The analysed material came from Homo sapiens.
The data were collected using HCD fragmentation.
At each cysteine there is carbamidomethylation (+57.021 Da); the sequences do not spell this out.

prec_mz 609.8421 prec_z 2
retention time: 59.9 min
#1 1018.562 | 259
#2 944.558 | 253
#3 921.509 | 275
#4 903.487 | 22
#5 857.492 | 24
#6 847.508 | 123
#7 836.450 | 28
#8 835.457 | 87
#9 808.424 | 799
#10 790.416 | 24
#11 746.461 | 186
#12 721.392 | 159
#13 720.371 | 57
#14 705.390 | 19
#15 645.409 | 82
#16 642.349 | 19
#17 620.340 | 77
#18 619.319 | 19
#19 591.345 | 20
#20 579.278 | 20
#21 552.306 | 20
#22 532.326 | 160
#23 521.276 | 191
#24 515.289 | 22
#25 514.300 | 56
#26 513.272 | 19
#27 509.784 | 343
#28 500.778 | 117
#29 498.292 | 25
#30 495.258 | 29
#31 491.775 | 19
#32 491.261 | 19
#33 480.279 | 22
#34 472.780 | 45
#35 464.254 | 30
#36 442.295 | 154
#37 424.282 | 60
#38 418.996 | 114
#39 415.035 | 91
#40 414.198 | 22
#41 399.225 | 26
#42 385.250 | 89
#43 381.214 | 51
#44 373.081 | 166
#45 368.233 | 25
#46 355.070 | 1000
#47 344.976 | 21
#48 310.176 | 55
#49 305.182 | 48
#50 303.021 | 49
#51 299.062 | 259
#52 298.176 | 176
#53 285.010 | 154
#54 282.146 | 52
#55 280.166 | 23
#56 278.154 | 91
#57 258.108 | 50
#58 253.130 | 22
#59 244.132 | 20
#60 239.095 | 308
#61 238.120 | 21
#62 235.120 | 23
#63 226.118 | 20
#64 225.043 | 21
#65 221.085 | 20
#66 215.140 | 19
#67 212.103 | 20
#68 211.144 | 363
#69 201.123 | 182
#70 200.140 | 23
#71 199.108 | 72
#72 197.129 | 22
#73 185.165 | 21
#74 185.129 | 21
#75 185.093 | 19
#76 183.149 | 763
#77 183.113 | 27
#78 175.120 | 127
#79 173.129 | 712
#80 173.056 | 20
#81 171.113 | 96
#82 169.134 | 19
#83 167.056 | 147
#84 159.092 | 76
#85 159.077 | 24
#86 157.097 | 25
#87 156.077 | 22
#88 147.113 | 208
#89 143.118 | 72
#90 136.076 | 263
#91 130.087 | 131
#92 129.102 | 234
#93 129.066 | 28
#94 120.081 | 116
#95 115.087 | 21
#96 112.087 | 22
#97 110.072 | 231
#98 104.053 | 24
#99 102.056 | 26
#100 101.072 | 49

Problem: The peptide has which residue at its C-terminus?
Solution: Lysine [K].

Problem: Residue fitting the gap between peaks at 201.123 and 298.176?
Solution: The gap amounts to 97.053; the matching residue is proline (P) at residue mass 97.053.

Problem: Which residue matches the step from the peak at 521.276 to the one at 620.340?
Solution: Spacing 99.064 -> valine (V), residue mass 99.068.

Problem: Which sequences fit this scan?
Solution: SLPLSTVGSVMK
Chance of being right: 99%

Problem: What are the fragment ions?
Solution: imm. M (104.053); y_1-H2O (129.102); y_1-NH3 (130.087); y_1 (147.113); a_2 (173.129); b_2-H2O (183.113); b_2 (201.123); y_2 (278.154); b_3-H2O (280.166); b_3 (298.176); int PLST (399.225); y_4 (464.254); b_5-H2O (480.279); b_5 (498.292); y_10-H2O²⁺ (500.778); y_10²⁺ (509.784); y_5 (521.276); y_6 (620.340); y_7 (721.392); y_8-H2O (790.416); y_8 (808.424); y_9 (921.509); y_10 (1018.562)
Another precursor seems to contribute: SSTPTTIFPIR (2+), giving y_1 (175.120); y_4 (532.326); y_5 (645.409); y_6 (746.461); y_7 (847.508); y_8 (944.558)